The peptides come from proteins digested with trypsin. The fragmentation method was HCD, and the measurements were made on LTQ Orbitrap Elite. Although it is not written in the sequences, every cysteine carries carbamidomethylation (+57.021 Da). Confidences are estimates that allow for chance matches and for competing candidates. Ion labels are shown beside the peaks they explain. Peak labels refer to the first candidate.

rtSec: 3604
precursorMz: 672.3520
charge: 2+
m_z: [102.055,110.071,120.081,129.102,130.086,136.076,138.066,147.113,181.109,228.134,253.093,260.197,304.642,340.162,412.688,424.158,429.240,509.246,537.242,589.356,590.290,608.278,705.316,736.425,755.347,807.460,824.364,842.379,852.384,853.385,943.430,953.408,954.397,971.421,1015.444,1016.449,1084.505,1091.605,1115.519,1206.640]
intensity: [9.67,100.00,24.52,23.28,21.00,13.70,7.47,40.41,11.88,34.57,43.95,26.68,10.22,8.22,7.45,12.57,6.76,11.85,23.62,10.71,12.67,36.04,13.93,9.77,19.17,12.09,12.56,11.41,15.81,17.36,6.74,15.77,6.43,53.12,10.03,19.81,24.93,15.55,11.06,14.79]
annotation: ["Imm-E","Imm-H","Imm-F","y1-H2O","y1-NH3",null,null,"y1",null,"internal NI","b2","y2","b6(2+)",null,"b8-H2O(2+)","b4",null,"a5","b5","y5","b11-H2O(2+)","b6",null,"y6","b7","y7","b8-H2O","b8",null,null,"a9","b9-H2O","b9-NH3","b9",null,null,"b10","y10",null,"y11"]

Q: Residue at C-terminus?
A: Lysine [K].

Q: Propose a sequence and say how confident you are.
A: HDGNIAFSEILK [0.99]

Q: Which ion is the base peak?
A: m/z 110.071 represents Imm-H, namely the immonium ion of histidine.